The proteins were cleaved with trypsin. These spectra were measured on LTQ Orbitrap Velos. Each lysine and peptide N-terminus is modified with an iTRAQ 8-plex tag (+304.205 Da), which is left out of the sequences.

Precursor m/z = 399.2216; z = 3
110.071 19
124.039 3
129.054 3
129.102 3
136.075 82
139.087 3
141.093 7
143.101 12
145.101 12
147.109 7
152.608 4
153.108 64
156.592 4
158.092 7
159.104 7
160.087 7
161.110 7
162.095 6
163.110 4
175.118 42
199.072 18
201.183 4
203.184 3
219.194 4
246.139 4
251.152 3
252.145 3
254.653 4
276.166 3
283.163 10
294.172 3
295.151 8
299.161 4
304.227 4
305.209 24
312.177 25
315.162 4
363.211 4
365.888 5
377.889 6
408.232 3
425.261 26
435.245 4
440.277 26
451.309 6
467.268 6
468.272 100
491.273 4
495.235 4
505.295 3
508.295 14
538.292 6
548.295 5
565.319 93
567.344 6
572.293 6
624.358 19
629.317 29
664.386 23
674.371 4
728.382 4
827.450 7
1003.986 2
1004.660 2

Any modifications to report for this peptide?
Yes, specifically oxidation on M4.

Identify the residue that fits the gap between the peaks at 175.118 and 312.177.
Gap of 137.059 observed, consistent with residue mass 137.059 for histidine (H).

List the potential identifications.
YVGM[+15.9949]LHR (near certain, 99%)

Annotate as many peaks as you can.
ion	m/z
b1	468.27
y5-CH4SO	565.32
immonium Y	136.08
y1	175.12
y5	629.32
y3	425.26
a1	440.28
y2	312.18
cleaved tag	305.21
y6-CH4SO	664.39
immonium H	110.07
b3	624.36
y4-CH4SO	508.30
y5-CH4SO^2+	283.16
y2-NH3	295.15
y1-NH3	158.09
b2	567.34
y4	572.29
precursor-CH4SO^3+	377.89
y5^2+	315.16
y2^2+	156.59
y6	728.38
y3-NH3	408.23

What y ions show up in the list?
y1, y2, y3, y4, y5 and y6.

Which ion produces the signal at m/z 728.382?
m/z: 728.382 | Ion: y6 | Description: the last 6 residues (VGMLHR), charge 1+